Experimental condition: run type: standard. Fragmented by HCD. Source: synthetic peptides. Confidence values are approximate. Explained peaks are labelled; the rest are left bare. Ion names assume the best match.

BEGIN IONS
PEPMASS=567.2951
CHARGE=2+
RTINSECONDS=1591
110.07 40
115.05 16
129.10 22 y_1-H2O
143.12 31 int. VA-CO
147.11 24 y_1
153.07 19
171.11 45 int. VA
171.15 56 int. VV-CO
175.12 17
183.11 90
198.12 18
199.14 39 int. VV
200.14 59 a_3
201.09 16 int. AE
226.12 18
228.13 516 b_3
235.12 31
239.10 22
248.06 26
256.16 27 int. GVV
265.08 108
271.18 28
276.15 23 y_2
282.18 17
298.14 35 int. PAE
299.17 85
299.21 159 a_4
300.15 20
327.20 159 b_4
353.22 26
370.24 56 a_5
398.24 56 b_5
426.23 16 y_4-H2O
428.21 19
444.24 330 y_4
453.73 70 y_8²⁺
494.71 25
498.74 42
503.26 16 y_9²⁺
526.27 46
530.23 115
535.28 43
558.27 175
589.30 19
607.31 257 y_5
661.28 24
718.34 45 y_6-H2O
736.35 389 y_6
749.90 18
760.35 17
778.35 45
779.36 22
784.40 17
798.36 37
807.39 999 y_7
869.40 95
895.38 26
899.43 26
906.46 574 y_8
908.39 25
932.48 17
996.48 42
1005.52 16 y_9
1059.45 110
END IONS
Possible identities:
1. AGVVAEYPAEK [99%]
Modified residues: none
Formula: C51H80N12O17
Monoisotopic mass: 1132.5764 Da
Matched intensity: 72%
Backbone bonds with an ion: 8 of 10
Measured neutral mass: 1132.576 Da
Order not shown by the fragments: A1-G2, P8-A9